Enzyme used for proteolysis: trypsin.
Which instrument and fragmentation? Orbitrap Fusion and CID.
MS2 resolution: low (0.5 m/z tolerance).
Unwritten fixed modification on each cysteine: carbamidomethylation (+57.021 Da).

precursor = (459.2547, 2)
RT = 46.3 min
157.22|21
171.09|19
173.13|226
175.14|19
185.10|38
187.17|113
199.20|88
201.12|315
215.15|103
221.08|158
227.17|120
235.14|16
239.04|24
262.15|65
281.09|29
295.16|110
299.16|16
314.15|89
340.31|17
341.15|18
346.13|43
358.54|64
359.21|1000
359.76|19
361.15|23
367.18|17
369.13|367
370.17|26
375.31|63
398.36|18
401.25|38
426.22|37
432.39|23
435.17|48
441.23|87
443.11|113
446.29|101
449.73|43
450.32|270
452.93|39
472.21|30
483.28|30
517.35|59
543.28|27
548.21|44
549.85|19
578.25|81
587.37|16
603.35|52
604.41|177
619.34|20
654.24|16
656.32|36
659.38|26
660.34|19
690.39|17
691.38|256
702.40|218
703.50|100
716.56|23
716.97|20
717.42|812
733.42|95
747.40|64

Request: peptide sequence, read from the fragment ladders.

The precursor m/z of 459.2547 at charge 2+ translates to a neutral mass of 916.495 Da.

Series: y; read from: C-terminus; start: water plus a proton (19.018):
y1 175.14: +156.12 = R
y2 262.15: +87.01 = S
y3 375.31: +113.16 = L/I
y4 446.29: +70.98 = A
y5 517.35: +71.06 = A
y6 604.41: +87.06 = S
y7 717.42: +113.01 = L/I
What remains between the final y ion and the whole peptide (MH+)? 200.08 = a gap consistent with A + E, or L/I + S, or T + V

We read the b series from the N-terminus, starting from a proton (1.007):
b2 201.12: +200.11 = a gap consistent with A + E, or L/I + S, or T + V
b3 314.15: +113.03 = L/I
b4 401.25: +87.10 = S
b5 472.21: +70.96 = A
b6 543.28: +71.07 = A
b7 656.32: +113.04 = L/I
Difference between MH+ less water and the last b ion: 243.17 = a gap consistent with D + K/Q, or E + N, or G + W, or R + S

Reading, N- to C-terminus: [200.11]LSAALSR (unresolved stretches are given as masses). L = Leu or Ile.

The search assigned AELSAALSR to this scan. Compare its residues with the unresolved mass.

AE accounts for the 200.11 gap (calc. 200.080).
Total: 916.498 Da calculated, 916.495 Da from the precursor.

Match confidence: 99%
Peak identities: 359.21 y7++, 717.42 y7+, 201.12 b2+, 450.32 parent-H2O++, 173.13 a2+, 604.41 y6+, 446.29 y4+, 314.15 b3+, 262.15 y2+, 375.31 y3+, 517.35 y5+, 401.25 b4+, 656.32 b7+, 472.21 b5+, 543.28 b6+, 175.14 y1+